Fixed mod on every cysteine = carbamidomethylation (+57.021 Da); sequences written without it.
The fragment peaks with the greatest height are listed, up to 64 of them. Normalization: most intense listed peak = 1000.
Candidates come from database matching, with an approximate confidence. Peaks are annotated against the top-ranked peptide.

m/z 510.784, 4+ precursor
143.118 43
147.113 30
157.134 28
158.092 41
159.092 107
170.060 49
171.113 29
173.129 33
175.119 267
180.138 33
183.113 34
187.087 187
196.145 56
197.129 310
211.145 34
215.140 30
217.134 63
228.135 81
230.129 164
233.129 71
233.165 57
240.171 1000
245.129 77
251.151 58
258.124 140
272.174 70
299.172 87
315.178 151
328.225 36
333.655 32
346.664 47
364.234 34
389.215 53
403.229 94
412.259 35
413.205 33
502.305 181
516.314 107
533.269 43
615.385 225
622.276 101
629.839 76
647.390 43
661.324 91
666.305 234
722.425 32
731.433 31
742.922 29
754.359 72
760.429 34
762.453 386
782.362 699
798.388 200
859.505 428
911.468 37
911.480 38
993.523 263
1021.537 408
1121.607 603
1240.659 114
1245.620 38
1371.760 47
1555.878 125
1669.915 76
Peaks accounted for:
m/z 175.119: y1 +R
m/z 533.269: y4 +ETQ
m/z 661.324: y5 +Q
m/z 798.388: y6 +H
m/z 911.468: y7 +I
m/z 1121.607: y9 +PI
m/z 629.839: y10++ +H
m/z 1371.760: y11 +L
m/z 742.922: y12++ +L
m/z 1555.878: y13 +A
m/z 1669.915: y14 +N
m/z 258.124: b2 +AW
m/z 158.092: y1-NH3
m/z 1240.659: y10-H2O
m/z 230.129: a2
m/z 299.172: int(LNA)
m/z 364.234: int(LLH)
m/z 412.259: int(LNAL)
m/z 159.092: immonium W
Suggested sequence: AWLNALLHPIIHQETQR, secure
Bonds covered: 12 of 16
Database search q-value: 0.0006
Protein match: Dephospho-CoA kinase (coaE, A0A7H8U959)
Observed mass: 2039.107 Da

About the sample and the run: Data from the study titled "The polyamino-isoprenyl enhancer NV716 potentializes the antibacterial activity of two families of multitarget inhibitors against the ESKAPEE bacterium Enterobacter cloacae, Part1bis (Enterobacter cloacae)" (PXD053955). Material from Enterobacter cloacae was analysed. Sample conditions: strain: ATCC 23355; material: cell lysate; extract: streptavidin enrichment of click-labelled proteins. Protease: trypsin. Instrument: Q Exactive Plus. The software merged each recognised isotope cluster into one peak at charge 1.